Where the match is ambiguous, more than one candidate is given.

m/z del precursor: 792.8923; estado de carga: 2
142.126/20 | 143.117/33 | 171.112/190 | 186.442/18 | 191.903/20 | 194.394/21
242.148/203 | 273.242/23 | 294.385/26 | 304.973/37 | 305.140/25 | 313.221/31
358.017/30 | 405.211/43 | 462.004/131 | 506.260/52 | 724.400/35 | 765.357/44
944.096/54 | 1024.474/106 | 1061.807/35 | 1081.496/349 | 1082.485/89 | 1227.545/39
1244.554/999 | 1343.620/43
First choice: AVAVYGTSAMQEMVK
Confidence in the match: 99%
Runners-up: n/a
Modified residues: none
Elemental formula: C68H113N17O22S2
Backbone bonds with an ion: 7 of 14
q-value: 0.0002
Observed mass: 1583.770 Da
Peak identities: a2+ at 143.117; b2+ at 171.112; b3+ at 242.148; y4+ at 506.260; y6+ at 765.357; y9+ at 1024.474; y10+ at 1081.496; y11+ at 1244.554; y12+ at 1343.620

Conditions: Source organism: Arabidopsis thaliana. Soluble leaf proteins immunoprecipitated with anti-YFP µMACS beads; TCA precipitation, microwave trypsin digestion, optional Phoenix cleanup; nanoAcquity C18 90-min gradient, Q Exactive DDA top12 HCD; MaxQuant. Recorded for this sample: strain: Col-0; extract: anti-YFP co-immunoprecipitate. Cleavage enzyme: trypsin. For these measurements the instrument was Q Exactive. Fragments with a clear isotope pattern were recalculated as singly charged ions.